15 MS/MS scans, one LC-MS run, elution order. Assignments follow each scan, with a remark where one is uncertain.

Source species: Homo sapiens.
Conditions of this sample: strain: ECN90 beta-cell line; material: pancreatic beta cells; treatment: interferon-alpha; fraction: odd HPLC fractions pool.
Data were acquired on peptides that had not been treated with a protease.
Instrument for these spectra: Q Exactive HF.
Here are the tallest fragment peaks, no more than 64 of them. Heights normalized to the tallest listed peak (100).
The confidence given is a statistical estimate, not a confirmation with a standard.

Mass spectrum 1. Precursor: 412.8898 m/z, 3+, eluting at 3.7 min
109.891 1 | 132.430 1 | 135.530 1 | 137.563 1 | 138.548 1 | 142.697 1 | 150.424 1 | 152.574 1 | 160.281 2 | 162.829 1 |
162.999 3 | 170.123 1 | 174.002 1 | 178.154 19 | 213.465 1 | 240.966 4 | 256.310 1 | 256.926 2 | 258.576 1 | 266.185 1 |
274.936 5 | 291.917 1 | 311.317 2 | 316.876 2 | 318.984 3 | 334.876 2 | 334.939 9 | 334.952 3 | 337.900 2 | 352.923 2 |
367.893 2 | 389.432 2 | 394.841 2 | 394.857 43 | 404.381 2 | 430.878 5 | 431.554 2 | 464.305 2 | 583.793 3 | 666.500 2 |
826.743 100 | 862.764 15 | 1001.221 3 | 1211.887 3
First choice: not identified

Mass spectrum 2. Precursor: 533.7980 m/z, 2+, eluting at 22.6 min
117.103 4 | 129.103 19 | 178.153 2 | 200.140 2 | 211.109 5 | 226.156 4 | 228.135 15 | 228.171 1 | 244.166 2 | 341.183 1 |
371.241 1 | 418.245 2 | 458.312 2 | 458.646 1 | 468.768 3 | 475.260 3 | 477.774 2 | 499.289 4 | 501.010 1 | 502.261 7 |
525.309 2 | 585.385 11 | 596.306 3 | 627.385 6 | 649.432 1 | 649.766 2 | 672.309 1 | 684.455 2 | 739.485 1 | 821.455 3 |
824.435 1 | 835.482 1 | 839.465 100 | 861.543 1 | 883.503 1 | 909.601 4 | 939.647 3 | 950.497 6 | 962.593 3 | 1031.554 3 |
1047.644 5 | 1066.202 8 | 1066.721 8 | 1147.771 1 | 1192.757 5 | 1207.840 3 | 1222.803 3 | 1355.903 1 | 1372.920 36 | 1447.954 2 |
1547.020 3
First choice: VQPDKPASPK 0.90
Mods: none; Precursor mass error: -0.4 ppm; Intensity explained: 55%; Species: Homo sapiens
Annotated peaks: 129.103 is y1-H2O | 200.140 is a2 | 211.109 is b2-NH3 | 226.156 is y2-H2O | 228.135 is b2 | 244.166 is y2 | 341.183 is int(PDK) | 475.260 is y9-H2O++ | 499.289 is y5 | 596.306 is int(PDKPAS) | 627.385 is y6 | 821.455 is y8-H2O | 839.465 is y8 | 950.497 is y9-NH3

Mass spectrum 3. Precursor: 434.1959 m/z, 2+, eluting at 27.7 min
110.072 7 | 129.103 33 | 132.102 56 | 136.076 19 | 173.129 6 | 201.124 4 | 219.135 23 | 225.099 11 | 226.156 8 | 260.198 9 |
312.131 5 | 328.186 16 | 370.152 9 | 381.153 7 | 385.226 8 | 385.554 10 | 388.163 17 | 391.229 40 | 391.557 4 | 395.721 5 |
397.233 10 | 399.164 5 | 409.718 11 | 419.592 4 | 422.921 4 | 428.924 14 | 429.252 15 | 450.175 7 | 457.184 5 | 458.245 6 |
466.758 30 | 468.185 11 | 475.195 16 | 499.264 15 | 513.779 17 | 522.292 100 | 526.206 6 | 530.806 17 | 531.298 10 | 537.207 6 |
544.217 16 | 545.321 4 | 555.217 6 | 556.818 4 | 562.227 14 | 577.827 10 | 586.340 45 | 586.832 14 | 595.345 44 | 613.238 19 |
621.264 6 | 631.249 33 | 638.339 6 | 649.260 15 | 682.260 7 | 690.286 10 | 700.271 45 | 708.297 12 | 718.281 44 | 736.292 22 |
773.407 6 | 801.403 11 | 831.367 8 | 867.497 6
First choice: YSHSSSSL 0.80; else HSSYSSSL 0.10
More than one sequence is compatible with the scan.
Annotated peaks, assuming the first: 110.072 is imm H | 132.102 is y1 | 136.076 is imm Y | 201.124 is y2-H2O | 219.135 is y2 | 312.131 is int(SHS) | 370.152 is b3-H2O | 388.163 is b3 | 399.164 is int(SHSS) | 457.184 is b4-H2O | 475.195 is b4 | 544.217 is b5-H2O | 562.227 is b5 | 621.264 is a6 | 631.249 is b6-H2O | 649.260 is b6 | 708.297 is a7 | 718.281 is b7-H2O | 736.292 is b7

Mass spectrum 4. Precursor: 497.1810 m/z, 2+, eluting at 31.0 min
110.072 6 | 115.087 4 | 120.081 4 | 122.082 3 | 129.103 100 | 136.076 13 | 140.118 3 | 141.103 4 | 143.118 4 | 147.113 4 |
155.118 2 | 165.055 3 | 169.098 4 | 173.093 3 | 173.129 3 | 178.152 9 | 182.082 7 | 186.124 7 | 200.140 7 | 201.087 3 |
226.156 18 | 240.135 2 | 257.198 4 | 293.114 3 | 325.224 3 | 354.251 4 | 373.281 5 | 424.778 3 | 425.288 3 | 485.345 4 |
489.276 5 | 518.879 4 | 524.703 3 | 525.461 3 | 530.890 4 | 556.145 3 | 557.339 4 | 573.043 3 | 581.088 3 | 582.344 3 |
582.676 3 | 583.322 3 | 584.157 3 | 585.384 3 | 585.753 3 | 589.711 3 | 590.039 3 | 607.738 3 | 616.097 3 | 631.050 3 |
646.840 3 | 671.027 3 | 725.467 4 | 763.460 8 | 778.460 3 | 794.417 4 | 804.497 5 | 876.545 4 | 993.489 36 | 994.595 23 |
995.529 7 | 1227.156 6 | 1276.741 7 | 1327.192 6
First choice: no reliable match

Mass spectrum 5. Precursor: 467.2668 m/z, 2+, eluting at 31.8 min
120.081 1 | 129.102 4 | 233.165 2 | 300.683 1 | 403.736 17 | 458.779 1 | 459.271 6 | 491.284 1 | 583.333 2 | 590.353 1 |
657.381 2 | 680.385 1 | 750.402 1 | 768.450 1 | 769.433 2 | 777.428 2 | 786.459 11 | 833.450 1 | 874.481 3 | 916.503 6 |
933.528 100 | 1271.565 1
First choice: RSVTRPAF 0.90
Mods: none; Precursor mass error: -0.2 ppm; Intensity explained: 65%; Species: Homo sapiens
Annotated peaks: 120.081 is imm F | 300.683 is b5++ | 583.333 is b5-NH3 | 680.385 is b6-NH3 | 768.450 is b7 | 777.428 is y7 | 933.528 is precursor

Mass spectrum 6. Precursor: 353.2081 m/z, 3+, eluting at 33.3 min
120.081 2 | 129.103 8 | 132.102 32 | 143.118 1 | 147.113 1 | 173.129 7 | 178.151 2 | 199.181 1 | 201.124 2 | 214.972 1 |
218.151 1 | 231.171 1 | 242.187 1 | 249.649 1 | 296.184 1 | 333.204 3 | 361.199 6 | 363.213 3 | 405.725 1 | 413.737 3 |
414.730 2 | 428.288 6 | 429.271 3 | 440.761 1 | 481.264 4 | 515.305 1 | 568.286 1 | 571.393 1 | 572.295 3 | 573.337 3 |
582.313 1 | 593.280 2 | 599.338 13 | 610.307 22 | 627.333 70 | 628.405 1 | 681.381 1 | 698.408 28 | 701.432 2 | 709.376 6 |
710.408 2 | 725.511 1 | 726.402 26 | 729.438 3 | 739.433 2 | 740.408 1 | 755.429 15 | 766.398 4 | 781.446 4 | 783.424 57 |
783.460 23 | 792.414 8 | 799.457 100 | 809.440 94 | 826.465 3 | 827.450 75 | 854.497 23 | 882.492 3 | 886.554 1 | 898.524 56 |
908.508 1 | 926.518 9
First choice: RRQGEVTVL 0.85; else RRGQTVEVL 0.10
More than one sequence is compatible with the scan.
Mods: none; Precursor mass error: -1.4 ppm; Intensity explained: 72%; Species: Homo sapiens
Annotated peaks, assuming the first: 132.102 is y1 | 173.129 is int(VT-CO) | 201.124 is int(VT) | 231.171 is y2 | 249.649 is b4++ | 296.184 is b2-NH3 | 481.264 is b4-NH3 | 599.338 is y6-H2O | 610.307 is b5-NH3 | 627.333 is b5 | 698.408 is a6 | 709.376 is b6-NH3 | 726.402 is b6 | 799.457 is a7 | 809.440 is b7-H2O | 827.450 is b7 | 898.524 is a8 | 908.508 is b8-H2O | 926.518 is b8

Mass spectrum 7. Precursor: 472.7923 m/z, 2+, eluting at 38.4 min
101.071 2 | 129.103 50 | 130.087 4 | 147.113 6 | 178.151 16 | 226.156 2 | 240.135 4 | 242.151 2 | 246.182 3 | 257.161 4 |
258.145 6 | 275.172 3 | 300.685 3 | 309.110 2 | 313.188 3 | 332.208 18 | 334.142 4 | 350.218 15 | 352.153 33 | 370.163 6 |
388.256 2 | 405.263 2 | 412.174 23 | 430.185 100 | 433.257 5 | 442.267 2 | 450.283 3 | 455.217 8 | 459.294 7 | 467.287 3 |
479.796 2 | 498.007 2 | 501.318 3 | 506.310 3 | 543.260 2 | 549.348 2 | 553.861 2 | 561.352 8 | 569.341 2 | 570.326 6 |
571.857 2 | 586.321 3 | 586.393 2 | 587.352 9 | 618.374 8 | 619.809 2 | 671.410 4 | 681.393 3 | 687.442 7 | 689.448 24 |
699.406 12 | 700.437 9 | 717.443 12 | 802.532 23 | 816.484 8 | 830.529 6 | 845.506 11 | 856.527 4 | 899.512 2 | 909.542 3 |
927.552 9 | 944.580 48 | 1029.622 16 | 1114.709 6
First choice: KETGLGLKV 0.90
Mods: none; Precursor mass error: -0.2 ppm; Intensity explained: 17%; Species: Homo sapiens
Annotated peaks: 240.135 is b2-H2O | 246.182 is y2 | 258.145 is b2 | 586.321 is b6 | 586.393 is y6 | 671.410 is a7 | 681.393 is b7-H2O | 687.442 is y7 | 699.406 is b7 | 816.484 is y8 | 944.580 is precursor

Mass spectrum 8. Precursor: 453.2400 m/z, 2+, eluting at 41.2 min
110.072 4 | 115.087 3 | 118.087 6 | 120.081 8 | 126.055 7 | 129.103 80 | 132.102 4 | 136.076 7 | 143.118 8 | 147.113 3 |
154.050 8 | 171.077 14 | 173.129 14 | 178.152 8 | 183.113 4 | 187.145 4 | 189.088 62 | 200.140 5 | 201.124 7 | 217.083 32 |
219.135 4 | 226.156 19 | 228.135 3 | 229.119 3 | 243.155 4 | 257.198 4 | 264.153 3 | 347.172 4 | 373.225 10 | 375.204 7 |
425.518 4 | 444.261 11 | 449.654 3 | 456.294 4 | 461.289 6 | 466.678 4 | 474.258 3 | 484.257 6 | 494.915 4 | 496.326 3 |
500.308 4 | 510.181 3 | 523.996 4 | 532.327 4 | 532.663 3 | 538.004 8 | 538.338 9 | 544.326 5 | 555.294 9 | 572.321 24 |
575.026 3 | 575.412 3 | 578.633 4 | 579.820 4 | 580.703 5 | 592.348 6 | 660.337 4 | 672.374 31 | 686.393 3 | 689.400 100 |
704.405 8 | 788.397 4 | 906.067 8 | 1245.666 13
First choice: SEPKFAQV 0.75; else something else 0.25
Annotated peaks: 118.087 is y1 | 120.081 is imm F | 189.088 is a2 | 217.083 is b2 | 228.135 is y2-H2O | 229.119 is y2-NH3 | 347.172 is int(FAQ) | 373.225 is int(PKF) | 444.261 is int(PKFA) | 572.321 is int(PKFAQ) | 592.348 is y5 | 660.337 is b6 | 672.374 is y6-NH3 | 689.400 is y6 | 788.397 is b7

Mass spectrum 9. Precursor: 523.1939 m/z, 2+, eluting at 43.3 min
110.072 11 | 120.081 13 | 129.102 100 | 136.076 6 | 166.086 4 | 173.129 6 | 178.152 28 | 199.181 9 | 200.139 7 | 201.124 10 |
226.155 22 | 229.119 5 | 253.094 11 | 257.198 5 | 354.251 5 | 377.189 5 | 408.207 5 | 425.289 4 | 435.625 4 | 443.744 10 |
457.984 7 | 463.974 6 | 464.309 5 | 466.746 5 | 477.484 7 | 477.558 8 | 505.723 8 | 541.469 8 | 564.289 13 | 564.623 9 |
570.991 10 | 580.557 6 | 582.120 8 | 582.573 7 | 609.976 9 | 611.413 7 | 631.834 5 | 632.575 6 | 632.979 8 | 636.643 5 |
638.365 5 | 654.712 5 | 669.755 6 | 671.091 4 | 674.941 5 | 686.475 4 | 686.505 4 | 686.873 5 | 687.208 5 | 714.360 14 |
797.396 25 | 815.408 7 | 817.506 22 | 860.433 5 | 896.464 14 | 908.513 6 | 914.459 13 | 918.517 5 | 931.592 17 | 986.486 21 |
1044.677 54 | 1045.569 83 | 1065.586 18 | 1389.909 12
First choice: no reliable match

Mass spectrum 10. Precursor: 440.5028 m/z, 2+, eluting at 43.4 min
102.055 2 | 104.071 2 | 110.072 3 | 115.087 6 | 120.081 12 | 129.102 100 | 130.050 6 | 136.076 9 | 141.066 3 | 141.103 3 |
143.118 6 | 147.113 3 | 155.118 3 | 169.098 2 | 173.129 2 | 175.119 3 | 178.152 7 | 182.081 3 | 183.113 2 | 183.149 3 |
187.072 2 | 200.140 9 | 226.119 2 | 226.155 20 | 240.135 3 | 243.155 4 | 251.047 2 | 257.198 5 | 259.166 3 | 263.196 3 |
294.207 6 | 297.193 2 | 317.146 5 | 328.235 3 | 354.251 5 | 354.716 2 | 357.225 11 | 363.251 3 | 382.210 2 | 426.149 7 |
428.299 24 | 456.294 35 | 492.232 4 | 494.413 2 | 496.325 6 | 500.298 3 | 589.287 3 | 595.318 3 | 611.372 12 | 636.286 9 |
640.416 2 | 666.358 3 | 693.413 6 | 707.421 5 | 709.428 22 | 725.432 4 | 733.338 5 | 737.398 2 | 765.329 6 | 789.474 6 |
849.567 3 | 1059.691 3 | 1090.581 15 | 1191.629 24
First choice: unassigned

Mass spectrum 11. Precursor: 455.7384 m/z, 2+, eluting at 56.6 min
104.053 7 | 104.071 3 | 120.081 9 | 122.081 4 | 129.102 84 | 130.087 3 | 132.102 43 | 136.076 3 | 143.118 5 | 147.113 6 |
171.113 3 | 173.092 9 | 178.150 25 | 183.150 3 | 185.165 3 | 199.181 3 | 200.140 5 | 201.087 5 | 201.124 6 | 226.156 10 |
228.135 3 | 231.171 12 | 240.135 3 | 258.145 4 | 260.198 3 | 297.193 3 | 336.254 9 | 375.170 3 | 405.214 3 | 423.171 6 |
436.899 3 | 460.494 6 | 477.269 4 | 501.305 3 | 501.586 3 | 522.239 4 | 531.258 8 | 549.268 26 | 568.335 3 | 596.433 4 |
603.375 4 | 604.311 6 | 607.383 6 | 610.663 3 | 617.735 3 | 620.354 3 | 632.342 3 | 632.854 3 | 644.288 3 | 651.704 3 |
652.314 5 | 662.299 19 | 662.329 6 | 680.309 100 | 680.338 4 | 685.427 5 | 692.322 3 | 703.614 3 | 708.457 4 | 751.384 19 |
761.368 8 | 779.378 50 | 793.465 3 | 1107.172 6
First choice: KEFGSMVL 0.90
Mods: none; Precursor mass error: -0.8 ppm; Intensity explained: 52%; Species: Homo sapiens
Annotated peaks: 104.053 is imm M | 120.081 is imm F | 132.102 is y1 | 231.171 is y2 | 240.135 is b2-H2O | 258.145 is b2 | 375.170 is int(GSMV) | 405.214 is b3 | 423.171 is int(FGSM) | 531.258 is b5-H2O | 549.268 is b5 | 652.314 is a6 | 662.299 is b6-H2O | 680.309 is b6 | 751.384 is a7 | 761.368 is b7-H2O | 779.378 is b7

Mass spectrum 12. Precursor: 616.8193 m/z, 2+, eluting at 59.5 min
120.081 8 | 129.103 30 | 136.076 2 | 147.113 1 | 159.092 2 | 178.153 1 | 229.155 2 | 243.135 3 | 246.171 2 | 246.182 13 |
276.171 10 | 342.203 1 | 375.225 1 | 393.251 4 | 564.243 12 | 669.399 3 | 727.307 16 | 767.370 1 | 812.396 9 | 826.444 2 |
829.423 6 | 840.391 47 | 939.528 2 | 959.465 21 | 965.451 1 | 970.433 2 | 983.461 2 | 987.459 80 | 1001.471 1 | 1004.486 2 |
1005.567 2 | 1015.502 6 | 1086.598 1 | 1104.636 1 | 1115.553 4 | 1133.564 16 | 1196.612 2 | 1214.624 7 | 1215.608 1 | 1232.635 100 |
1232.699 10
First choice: no peptide assigned

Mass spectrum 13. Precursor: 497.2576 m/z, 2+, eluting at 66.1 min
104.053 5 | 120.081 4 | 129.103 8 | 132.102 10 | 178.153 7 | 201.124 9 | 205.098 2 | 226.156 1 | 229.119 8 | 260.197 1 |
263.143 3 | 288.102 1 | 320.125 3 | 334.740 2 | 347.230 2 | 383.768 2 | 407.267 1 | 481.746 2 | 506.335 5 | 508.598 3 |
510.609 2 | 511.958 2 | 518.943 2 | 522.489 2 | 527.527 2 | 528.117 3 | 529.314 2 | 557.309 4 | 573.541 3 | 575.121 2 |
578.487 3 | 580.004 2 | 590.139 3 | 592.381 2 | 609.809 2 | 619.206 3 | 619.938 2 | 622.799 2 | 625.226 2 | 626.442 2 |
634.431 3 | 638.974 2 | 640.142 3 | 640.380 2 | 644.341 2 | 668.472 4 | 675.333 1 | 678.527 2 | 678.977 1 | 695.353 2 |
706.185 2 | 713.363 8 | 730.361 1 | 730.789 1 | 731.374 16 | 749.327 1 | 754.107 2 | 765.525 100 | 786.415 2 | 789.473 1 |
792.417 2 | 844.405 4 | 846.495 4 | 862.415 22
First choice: KEWISSMI 0.80; else something else 0.20
Annotated peaks: 104.053 is imm M | 132.102 is y1 | 263.143 is y2 | 529.314 is a4 | 557.309 is b4 | 644.341 is b5 | 713.363 is b6-H2O | 731.374 is b6 | 844.405 is b7-H2O | 862.415 is b7

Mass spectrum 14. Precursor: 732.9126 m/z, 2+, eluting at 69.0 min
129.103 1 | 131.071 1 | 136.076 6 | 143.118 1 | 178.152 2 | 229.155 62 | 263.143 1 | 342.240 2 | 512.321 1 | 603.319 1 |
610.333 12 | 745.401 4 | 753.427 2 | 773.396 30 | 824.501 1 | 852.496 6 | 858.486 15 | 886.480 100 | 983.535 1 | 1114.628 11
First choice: none found

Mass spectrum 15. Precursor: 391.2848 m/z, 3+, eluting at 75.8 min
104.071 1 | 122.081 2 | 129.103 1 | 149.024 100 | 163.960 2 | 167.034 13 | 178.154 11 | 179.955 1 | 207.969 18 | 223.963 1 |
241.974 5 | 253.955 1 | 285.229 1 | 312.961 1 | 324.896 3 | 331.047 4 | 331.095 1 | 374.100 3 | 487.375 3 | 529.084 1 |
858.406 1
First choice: no reliable match